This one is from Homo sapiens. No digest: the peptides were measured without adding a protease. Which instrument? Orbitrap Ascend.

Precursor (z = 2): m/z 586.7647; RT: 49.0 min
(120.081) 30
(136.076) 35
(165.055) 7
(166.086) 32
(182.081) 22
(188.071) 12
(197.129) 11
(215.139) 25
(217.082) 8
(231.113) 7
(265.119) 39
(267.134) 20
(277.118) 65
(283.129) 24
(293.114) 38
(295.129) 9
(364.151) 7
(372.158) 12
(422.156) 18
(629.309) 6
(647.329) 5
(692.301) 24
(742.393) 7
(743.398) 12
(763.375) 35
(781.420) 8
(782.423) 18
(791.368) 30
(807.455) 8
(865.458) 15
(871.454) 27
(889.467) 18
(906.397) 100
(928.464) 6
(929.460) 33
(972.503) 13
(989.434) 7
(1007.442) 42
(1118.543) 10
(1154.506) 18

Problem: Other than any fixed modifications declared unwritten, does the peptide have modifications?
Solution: No, there is none to report.

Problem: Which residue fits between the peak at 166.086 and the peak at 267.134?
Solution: The gap equals 101.048 and corresponds to threonine (T), which has a residue mass of 101.048.

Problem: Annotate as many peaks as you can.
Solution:
166.086	y(1) +F
267.134	y(2) +T
293.114	b(2) +YE
692.301	b(5) +REN
791.368	b(6) +V
906.397	b(7) +D
1007.442	b(8) +T
364.151	y(3)-H2O
989.434	b(8)-H2O
265.119	a(2)
763.375	a(6)
217.082	internal-DT
120.081	Imm-F
136.076	Imm-Y

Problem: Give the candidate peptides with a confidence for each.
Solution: {"YERENVDTF": "99%"}

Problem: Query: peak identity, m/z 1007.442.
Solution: Peak at m/z 1007.442, assigned b(8): the first 8 residues (YERENVDT), charge 1+.

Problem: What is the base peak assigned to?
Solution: Peak m/z 906.397 -> b(7): the first 7 residues (YERENVD), charge 1+.

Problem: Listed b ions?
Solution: b2, b5, b6, b7 and b8.